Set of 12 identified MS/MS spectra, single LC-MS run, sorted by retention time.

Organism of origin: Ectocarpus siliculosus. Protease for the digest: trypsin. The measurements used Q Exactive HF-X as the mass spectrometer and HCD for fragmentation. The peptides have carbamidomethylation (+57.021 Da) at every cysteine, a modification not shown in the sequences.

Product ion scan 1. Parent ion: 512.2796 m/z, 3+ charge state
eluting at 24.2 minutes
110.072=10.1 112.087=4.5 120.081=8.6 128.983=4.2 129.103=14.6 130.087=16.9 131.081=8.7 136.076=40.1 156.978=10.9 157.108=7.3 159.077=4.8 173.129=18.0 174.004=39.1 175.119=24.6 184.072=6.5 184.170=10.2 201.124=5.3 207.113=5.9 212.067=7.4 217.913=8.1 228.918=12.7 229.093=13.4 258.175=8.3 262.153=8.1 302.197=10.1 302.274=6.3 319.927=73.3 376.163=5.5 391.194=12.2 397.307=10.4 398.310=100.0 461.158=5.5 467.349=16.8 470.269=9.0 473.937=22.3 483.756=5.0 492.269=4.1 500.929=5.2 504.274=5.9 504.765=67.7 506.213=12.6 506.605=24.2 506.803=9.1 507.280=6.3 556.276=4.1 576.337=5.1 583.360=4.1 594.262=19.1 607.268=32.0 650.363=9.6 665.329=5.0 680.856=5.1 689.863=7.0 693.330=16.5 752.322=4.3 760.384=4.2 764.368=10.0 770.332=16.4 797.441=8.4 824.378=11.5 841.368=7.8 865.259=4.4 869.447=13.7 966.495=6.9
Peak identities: 175.119 y1, 258.175 y4++, 506.803 y9++, 473.937 y12+++, 184.072 b3++, 680.856 b12++, 157.108 y1-H2O, 576.337 y10-NH3++, 212.067 b2-H2O, 506.213 b4-NH3, 506.605 precursor-NH3+++, 110.072 immonium H, 112.087 immonium R-NH3
Interpretation: DNHRPTAVEALRR
Conf.: 0.90
Alternative assignments: none close
PTMs: none
Theoretical neutral mass: 1533.8124 Da
Bond coverage: 5 of 12
Measured neutral mass: 1533.817 Da
Order not shown by the fragments: N2-H3, P5-E9, A10-R12

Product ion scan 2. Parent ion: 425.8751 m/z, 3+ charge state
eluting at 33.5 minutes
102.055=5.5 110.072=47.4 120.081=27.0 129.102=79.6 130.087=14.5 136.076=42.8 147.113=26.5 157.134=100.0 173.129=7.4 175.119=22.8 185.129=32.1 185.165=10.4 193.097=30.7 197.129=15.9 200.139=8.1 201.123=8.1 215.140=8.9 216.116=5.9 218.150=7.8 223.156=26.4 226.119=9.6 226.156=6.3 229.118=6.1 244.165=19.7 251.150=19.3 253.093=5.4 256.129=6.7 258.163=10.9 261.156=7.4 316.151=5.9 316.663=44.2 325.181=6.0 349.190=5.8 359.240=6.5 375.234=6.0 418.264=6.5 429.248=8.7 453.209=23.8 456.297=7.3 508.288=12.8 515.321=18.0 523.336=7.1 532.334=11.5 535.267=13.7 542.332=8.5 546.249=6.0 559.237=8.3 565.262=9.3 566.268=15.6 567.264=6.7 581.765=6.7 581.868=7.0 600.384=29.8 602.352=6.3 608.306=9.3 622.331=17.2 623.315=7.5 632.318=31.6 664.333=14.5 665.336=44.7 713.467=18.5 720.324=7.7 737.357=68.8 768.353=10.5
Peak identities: 147.113 y1, 261.156 y2, 768.353 y7, 453.209 y8++, 546.249 y9++, 581.765 y10++, 185.129 b2, 565.262 b10++, 129.102 y1-H2O, 130.087 y1-NH3, 157.134 a2, 110.072 immonium H, 136.076 immonium Y
Interpretation: LAWHDAGTYNK
Conf.: 0.99
Alternative assignments: none close
PTMs: none
Theoretical neutral mass: 1274.6044 Da
Bond coverage: 6 of 10
Measured neutral mass: 1274.603 Da
Order not shown by the fragments: D5-Y9

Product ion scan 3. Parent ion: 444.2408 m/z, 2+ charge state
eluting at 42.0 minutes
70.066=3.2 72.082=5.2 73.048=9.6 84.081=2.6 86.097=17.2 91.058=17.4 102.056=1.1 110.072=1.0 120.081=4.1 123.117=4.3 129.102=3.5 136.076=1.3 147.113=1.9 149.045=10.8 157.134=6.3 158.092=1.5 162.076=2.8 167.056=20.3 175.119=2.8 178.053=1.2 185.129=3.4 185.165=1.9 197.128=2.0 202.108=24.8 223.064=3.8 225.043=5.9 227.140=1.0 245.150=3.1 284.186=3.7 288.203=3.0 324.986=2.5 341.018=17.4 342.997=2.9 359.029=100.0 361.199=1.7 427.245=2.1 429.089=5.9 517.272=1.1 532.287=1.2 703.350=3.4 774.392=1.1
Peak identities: 175.119 y1, 361.199 y2, 703.350 y6, 774.392 y7, 185.129 b2, 158.092 y1-NH3, 157.134 a2, 72.082 immonium V, 86.097 immonium L/I, 102.056 immonium E
Interpretation: LAGGVEWR
Conf.: 0.90
Alternative assignments: none close
PTMs: none
Theoretical neutral mass: 886.4661 Da
Bond coverage: 4 of 7
Measured neutral mass: 886.467 Da
Order not shown by the fragments: G3-E6

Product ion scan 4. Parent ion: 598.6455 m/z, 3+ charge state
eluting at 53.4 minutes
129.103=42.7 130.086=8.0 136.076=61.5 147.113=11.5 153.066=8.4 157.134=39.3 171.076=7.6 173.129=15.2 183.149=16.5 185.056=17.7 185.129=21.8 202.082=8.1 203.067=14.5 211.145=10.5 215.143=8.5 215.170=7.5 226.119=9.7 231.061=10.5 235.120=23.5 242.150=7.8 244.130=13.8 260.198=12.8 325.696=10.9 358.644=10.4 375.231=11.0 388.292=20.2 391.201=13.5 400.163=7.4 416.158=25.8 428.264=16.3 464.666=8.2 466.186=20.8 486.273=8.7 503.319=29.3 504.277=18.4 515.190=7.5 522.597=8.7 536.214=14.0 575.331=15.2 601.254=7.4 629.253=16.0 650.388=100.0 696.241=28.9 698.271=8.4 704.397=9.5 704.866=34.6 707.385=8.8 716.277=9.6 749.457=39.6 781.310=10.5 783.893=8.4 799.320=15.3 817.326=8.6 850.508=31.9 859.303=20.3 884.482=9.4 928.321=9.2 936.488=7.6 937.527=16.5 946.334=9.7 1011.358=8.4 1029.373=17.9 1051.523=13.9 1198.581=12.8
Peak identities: 147.113 y1, 707.385 y6, 936.488 y8, 1051.523 y9, 1198.581 y10, 704.866 y12++, 185.129 b2, 129.103 y1-H2O, 130.086 y1-NH3, 157.134 a2
Interpretation: ALSNPLFDTQTTAMRK
Conf.: 0.90
Alternative assignments: none close
PTMs: none
Theoretical neutral mass: 1792.9142 Da
Bond coverage: 7 of 15
Measured neutral mass: 1792.915 Da
Order not shown by the fragments: A1-L2, S3-N4, P5-L6, T9-Q10, T11-R15
Looks chimeric with: DDPHACYSTVFDKLK/3 at m/z 599.28, with 231.061 b2, 260.198 y2, 388.292 y3, 503.319 y4, 650.388 y5, 696.241 b6, 749.457 y6, 850.508 y7, 859.303 b7, 946.334 b8

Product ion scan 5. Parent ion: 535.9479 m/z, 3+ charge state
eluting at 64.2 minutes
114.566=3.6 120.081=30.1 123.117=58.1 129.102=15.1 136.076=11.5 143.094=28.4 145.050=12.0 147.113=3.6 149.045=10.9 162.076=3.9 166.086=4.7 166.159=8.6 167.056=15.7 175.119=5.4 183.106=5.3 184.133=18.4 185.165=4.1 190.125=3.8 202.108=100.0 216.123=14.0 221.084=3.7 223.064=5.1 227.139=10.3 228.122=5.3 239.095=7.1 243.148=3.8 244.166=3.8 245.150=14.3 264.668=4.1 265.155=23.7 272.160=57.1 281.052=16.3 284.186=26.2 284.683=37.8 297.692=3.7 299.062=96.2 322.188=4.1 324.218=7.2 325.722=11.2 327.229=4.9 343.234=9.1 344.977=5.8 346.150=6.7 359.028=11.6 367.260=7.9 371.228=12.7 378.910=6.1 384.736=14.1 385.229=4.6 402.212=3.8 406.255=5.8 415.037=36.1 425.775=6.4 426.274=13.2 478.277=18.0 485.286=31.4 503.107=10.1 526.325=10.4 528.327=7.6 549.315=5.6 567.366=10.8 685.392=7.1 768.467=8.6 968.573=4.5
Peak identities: 175.119 y1, 322.188 y2, 478.277 y4, 549.315 y5, 120.081 immonium F
Interpretation: FGGLHVAFNNAGVFR
Conf.: 0.90
Alternative assignments: none close
PTMs: none
Theoretical neutral mass: 1604.8212 Da
Bond coverage: 4 of 14
Measured neutral mass: 1604.822 Da
Order not shown by the fragments: F1-N10, G12-V13

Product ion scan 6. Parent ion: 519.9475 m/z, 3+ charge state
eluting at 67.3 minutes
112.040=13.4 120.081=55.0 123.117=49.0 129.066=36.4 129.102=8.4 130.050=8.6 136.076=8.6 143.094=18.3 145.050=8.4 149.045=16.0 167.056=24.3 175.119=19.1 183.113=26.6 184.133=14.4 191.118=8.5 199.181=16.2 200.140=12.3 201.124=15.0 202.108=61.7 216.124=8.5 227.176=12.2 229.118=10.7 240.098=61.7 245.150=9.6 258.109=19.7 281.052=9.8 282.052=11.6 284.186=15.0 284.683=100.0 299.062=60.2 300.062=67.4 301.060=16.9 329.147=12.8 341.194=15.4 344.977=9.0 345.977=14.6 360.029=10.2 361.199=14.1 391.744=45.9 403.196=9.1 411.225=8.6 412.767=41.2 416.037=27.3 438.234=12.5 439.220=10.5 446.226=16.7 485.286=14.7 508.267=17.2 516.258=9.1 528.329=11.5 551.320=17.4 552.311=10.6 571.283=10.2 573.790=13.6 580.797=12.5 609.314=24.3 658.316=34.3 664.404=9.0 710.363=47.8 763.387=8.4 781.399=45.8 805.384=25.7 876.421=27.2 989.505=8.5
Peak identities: 341.194 y3, 571.283 y5, 658.316 y6, 805.384 y7, 403.196 y7++, 876.421 y8, 989.505 y9, 129.102 y1-H2O, 438.234 b4-H2O, 439.220 b4-NH3, 551.320 b5-H2O, 664.404 b6-H2O, 200.140 a2, 120.081 immonium F
Interpretation: QVDILLAFSTEHGK
Conf.: 0.90
Alternative assignments: none close
PTMs: none
Theoretical neutral mass: 1556.8199 Da
Bond coverage: 6 of 13
Measured neutral mass: 1556.821 Da
Order not shown by the fragments: Q1-L5, T10-E11, H12-K14

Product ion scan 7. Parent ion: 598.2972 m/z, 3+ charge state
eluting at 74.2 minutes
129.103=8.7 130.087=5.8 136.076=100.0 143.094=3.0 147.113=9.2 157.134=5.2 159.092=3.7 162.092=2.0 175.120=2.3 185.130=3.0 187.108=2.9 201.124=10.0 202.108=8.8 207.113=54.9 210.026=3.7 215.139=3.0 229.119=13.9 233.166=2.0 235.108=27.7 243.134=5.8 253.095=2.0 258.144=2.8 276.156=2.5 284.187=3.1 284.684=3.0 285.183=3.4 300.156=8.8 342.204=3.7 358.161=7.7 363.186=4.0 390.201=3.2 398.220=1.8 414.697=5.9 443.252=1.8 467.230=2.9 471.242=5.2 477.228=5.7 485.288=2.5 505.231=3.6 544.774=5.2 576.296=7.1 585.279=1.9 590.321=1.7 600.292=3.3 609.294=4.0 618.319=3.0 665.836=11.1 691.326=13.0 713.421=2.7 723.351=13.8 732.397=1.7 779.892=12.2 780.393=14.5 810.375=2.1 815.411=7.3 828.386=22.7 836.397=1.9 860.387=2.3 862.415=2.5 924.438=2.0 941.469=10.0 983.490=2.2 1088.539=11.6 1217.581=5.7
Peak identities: 147.113 y1, 276.156 y2, 363.186 y3, 477.228 y4, 691.326 y6, 828.386 y7, 414.697 y7++, 941.469 y8, 471.242 y8++, 1088.539 y9, 544.774 y9++, 665.836 y11++, 723.351 y12++, 779.892 y13++, 815.411 y14++, 235.108 b2, 1217.581 b10, 609.294 b10++, 129.103 y1-H2O, 130.087 y1-NH3, 258.144 y2-H2O, 810.375 y7-H2O, 924.438 y8-NH3, 600.292 b10-H2O++, 207.113 a2, 157.134 internal-AL-CO, 185.130 internal-AL, 201.124 internal-LD-CO, 215.139 internal-LE-CO, 229.119 internal-LD, 243.134 internal-LE, 253.095 internal-HD, 300.156 internal-ALD, 342.204 internal-LDL, 358.161 internal-DLE, 390.201 internal-LEF, 398.220 internal-FLH, 505.231 internal-DLEF, 136.076 immonium Y, 780.393 y13++ M+1
Interpretation: YALDLEFLHDVNSEK
Conf.: 0.99
Alternative assignments: none close
PTMs: none
Theoretical neutral mass: 1791.8679 Da
Bond coverage: 13 of 14
Measured neutral mass: 1791.870 Da
Order not shown by the fragments: L5-E6

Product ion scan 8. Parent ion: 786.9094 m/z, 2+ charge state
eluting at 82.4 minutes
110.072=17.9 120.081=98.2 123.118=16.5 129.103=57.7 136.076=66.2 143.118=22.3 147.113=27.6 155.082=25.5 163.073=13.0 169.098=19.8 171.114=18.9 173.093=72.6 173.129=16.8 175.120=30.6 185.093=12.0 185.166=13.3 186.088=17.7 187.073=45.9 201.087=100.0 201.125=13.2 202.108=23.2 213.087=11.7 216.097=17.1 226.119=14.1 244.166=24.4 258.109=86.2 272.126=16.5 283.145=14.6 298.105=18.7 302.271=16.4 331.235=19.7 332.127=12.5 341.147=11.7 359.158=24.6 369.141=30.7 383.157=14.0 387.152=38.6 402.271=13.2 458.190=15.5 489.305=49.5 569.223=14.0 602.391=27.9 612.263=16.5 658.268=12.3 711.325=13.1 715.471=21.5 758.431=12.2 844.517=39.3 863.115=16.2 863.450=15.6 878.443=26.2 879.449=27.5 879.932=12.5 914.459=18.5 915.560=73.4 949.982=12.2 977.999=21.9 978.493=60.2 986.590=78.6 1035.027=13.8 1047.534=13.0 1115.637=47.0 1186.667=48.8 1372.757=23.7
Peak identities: 147.113 y1, 331.235 y3, 402.271 y4, 489.305 y5, 602.391 y6, 715.471 y7, 844.517 y8, 915.560 y9, 986.590 y10, 1115.637 y11, 1186.667 y12, 201.087 b2, 258.109 b3, 387.152 b4, 458.190 b5, 658.268 b7, 129.103 y1-H2O, 369.141 b4-H2O, 569.223 b6-H2O, 173.093 a2, 359.158 a4, 173.129 internal-IS-CO, 187.073 internal-EG, 201.125 internal-IS, 272.126 internal-AEA
Interpretation: AEGEAEAAELISAALK
Conf.: 0.99
Alternative assignments: none close
PTMs: none
Theoretical neutral mass: 1571.8043 Da
Bond coverage: 13 of 15
Measured neutral mass: 1571.804 Da
Order not shown by the fragments: A1-E2, A14-L15

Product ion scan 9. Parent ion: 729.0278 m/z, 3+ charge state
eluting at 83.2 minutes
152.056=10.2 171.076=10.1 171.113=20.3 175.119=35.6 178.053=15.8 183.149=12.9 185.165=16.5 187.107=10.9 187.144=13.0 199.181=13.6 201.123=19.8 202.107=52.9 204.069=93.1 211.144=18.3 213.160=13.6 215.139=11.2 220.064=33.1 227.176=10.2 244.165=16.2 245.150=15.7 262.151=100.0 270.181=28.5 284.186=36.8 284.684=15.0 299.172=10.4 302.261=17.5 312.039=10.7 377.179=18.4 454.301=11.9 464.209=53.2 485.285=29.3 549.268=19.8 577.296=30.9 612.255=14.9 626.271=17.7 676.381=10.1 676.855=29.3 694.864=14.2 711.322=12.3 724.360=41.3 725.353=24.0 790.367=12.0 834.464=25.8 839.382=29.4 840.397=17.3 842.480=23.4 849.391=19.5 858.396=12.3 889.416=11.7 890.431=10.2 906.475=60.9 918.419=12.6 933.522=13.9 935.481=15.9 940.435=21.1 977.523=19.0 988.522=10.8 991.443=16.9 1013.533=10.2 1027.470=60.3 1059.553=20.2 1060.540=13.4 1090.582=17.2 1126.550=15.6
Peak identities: 175.119 y1, 262.151 y2, 377.179 y3, 464.209 y4, 577.296 y5, 724.360 y6, 839.382 y7, 940.435 y8, 1027.470 y9, 1126.550 y10, 270.181 b3, 849.391 b8
Interpretation: GVIGYTEEPLVSTDFISDSR
Conf.: 0.99
Alternative assignments: none close
PTMs: none
Theoretical neutral mass: 2184.0586 Da
Bond coverage: 12 of 19
Measured neutral mass: 2184.062 Da
Order not shown by the fragments: G1-I3, G4-E8, P9-L10

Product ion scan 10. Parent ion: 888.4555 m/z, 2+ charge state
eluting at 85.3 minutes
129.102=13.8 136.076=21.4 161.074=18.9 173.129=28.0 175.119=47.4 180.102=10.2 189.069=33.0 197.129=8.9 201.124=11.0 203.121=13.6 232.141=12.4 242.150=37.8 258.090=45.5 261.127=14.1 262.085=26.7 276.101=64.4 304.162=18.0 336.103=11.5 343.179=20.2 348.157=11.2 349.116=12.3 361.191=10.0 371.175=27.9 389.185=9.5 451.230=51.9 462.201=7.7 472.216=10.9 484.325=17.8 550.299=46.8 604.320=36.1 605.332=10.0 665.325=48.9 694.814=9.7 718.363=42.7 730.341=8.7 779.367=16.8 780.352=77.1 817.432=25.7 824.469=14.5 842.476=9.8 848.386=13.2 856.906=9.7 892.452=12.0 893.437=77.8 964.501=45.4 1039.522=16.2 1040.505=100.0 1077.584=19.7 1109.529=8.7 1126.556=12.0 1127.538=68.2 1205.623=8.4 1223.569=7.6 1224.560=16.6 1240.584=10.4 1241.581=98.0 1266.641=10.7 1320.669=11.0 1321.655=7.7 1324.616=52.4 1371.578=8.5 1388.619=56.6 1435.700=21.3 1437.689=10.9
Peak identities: 175.119 y1, 232.141 y2, 604.320 y5, 718.363 y6, 817.432 y7, 964.501 y8, 1077.584 y9, 1320.669 y11, 1435.700 y12, 242.150 b3
Interpretation: GAIVDDQLFVNPFQGR
Conf.: 0.99
Alternative assignments: none close
PTMs: none
Theoretical neutral mass: 1774.9002 Da
Bond coverage: 10 of 15
Measured neutral mass: 1774.896 Da
Order not shown by the fragments: G1-I3, D6-Q7, P12-Q14

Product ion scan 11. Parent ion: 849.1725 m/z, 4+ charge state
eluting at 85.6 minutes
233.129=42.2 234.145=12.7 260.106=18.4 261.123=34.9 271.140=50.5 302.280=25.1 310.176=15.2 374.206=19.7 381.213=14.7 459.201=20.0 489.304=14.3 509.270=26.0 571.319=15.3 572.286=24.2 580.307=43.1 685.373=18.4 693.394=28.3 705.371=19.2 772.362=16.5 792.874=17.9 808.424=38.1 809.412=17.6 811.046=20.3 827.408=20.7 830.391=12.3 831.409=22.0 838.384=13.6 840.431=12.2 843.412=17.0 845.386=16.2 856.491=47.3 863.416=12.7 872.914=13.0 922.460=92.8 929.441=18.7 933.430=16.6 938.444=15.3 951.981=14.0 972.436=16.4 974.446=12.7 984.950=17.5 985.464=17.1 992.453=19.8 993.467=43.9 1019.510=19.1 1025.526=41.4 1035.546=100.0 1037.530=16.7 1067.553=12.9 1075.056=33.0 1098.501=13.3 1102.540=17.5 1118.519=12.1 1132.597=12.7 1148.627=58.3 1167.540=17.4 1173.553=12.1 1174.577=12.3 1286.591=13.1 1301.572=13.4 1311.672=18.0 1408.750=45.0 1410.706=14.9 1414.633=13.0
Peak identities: 310.176 y2, 381.213 y3, 509.270 y5, 580.307 y6, 693.394 y7, 808.424 y8, 922.460 y9, 1035.546 y10, 1148.627 y11, 1311.672 y12, 1408.750 y13, 831.409 y30++++, 271.140 b3, 459.201 b5, 572.286 b6, 685.373 b7, 1286.591 b12, 772.362 b14++, 929.441 b17++, 993.467 b18++, 863.416 b16-H2O++, 984.950 b18-NH3++, 233.129 internal-PY-CO, 260.106 internal-QM, 261.123 internal-PY, 374.206 internal-PYI
Interpretation: AAQMGILAM(+15.99)M(+15.99)VHEQLSNQPYIINDLAGAAYK
Conf.: 0.99
Alternative assignments: none close
PTMs: oxidation on M9 and oxidation on M10
Theoretical neutral mass: 3392.6567 Da
Bond coverage: 19 of 30
Measured neutral mass: 3392.661 Da
Order not shown by the fragments: A2-Q3, M4-G5, A8-H12, E13-Q14, L15-N17, G27-A28, Y30-K31

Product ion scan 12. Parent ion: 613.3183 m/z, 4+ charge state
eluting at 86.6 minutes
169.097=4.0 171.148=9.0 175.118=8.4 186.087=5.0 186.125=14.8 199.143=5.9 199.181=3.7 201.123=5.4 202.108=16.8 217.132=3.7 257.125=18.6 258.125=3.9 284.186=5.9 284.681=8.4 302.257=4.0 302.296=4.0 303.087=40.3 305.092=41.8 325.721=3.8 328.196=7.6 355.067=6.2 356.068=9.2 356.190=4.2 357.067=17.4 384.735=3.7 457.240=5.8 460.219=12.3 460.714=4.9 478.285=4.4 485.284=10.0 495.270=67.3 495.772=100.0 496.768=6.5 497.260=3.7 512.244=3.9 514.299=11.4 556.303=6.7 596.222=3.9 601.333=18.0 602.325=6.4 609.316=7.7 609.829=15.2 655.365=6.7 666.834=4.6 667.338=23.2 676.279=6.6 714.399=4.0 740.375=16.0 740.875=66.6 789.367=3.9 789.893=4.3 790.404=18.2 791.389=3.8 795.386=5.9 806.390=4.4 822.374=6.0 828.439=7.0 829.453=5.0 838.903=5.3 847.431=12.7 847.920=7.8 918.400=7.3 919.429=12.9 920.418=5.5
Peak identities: 175.118 y1, 514.299 y4, 601.333 y5, 199.143 b2, 556.303 b7, 655.365 b8, 171.148 a2
Interpretation: VVAGASAVVFCASGFAQNLSPIER
Conf.: 0.90
Alternative assignments: none close
PTMs: only the fixed ones
Theoretical neutral mass: 2449.2424 Da
Bond coverage: 6 of 23
Measured neutral mass: 2449.244 Da
Order not shown by the fragments: A3-A7, V9-L19, P21-E23